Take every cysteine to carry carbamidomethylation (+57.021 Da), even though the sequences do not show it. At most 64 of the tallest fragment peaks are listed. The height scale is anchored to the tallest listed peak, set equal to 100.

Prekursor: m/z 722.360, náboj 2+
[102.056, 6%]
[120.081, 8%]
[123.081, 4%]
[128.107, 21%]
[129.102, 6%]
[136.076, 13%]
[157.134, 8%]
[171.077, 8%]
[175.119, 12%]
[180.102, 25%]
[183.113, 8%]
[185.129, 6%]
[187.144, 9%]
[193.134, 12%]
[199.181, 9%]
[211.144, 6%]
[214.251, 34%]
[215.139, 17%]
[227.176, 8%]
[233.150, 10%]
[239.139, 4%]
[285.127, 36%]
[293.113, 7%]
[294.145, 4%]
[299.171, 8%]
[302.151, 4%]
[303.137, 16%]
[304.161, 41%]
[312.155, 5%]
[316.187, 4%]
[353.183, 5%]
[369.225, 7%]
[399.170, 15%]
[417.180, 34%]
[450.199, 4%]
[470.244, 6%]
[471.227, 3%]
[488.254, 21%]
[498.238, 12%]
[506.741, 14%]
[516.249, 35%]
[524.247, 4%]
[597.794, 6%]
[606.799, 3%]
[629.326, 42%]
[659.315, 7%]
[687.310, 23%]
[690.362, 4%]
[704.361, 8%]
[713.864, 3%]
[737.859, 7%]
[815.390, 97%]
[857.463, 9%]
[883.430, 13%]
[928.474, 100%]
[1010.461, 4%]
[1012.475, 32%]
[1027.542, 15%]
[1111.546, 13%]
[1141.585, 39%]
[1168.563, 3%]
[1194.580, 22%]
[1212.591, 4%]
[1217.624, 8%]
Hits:
#1 [Acetyl]-IM[Oxidation]NVIGEPIDER (prob. 80%)
Precursor neutral mass: 1442.705 Da
Assigned peaks: {"928.47": "y8", "815.39": "b7", "304.16": "y2", "1141.59": "y10", "285.13": "b2-18", "516.25": "b4", "417.18": "b3", "128.11": "a1", "488.25": "a4", "303.14": "b2", "399.17": "b3-18", "1027.54": "y9", "175.12": "y1", "498.24": "b4-18", "102.06": "Imm-E", "211.14": "int. PI", "353.18": "b3-64", "690.36": "parent-64^2", "239.14": "b2-64"}

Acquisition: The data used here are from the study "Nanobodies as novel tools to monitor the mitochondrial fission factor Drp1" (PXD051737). The specimen is from Homo sapiens. The sample: strain: HEK293; material: cell lysate pull-down (bound fraction); extract: nanotrap immunoprecipitation. Digestion: trypsin. Mass spectrometer used: Q Exactive HF. Peaks come from MaxQuant's processed lists, in which most multiply charged fragments are given as 1+.